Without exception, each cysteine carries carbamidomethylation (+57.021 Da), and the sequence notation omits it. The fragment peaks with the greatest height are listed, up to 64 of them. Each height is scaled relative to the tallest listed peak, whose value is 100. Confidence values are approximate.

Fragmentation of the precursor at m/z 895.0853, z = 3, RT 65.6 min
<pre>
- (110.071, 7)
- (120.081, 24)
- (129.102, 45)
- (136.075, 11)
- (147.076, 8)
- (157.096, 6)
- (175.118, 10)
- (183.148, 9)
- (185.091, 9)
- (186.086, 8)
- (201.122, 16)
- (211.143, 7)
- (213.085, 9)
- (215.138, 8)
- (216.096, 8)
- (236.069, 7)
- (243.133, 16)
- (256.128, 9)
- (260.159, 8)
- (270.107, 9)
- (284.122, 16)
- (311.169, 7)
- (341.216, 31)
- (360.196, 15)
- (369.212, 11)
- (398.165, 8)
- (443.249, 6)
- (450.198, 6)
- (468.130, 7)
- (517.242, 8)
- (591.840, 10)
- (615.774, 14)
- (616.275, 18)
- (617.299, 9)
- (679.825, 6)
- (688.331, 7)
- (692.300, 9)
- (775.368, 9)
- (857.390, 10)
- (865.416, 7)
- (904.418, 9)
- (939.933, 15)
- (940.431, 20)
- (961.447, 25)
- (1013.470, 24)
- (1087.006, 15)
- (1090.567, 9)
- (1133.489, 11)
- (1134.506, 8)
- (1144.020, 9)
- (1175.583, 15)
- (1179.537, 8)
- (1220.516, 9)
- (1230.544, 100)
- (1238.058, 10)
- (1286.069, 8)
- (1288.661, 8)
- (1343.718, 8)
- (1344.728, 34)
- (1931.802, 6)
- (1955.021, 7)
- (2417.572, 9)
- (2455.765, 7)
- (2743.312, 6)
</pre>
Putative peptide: LPDANFFATSNFKPGDWSAAADNAR, probability 0.99
Molecular formula: C120H171N33O38
Calculated monoisotopic mass: 2682.2463 Da
Mass error: -4.5 ppm
Observed mass: 2682.234 Da
Residues the ladder does not order: T9-F12, G15-D16, A20-D22, N23-A24
Peak annotations:
<pre>
- (110.071, 7) ?
- (120.081, 24) immonium F
- (129.102, 45) ?
- (136.075, 11) ?
- (147.076, 8) ?
- (157.096, 6) ?
- (175.118, 10) y1
- (183.148, 9) a2
- (185.091, 9) ?
- (186.086, 8) ?
- (201.122, 16) ?
- (211.143, 7) b2
- (213.085, 9) ?
- (215.138, 8) ?
- (216.096, 8) ?
- (236.069, 7) ?
- (243.133, 16) ?
- (256.128, 9) ?
- (260.159, 8) ?
- (270.107, 9) int. PGD
- (284.122, 16) int. PDA
- (311.169, 7) ?
- (341.216, 31) ?
- (360.196, 15) y3
- (369.212, 11) ?
- (398.165, 8) int. PDAN
- (443.249, 6) ?
- (450.198, 6) int. TSNF
- (468.130, 7) ?
- (517.242, 8) ?
- (591.840, 10) ?
- (615.774, 14) y12^2
- (616.275, 18) y12^2 isotope
- (617.299, 9) y6
- (679.825, 6) y13^2
- (688.331, 7) y7
- (692.300, 9) int. PDANFF
- (775.368, 9) y8
- (857.390, 10) y24^3
- (865.416, 7) ?
- (904.418, 9) y17^2
- (939.933, 15) y18^2
- (940.431, 20) y18^2 isotope
- (961.447, 25) y9
- (1013.470, 24) y19^2
- (1087.006, 15) y20^2
- (1090.567, 9) ?
- (1133.489, 11) y11
- (1134.506, 8) ?
- (1144.020, 9) y21^2
- (1175.583, 15) ?
- (1179.537, 8) y22^2
- (1220.516, 9) ?
- (1230.544, 100) y12
- (1238.058, 10) ?
- (1286.069, 8) ?
- (1288.661, 8) ?
- (1343.718, 8) ?
- (1344.728, 34) ?
- (1931.802, 6) ?
- (1955.021, 7) ?
- (2417.572, 9) ?
- (2455.765, 7) ?
- (2743.312, 6) ?
</pre>

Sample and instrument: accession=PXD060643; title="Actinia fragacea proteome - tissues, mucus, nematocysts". Sample source (organism): Actinia fragacea. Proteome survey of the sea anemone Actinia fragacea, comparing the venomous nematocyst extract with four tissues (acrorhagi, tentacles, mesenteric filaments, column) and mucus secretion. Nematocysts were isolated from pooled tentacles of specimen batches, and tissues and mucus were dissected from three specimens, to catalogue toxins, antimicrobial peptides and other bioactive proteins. Experimental condition: extract: SDT buffer protein extract, trypsin digest. Cleaved with trypsin. Spectra were acquired on Q Exactive HF.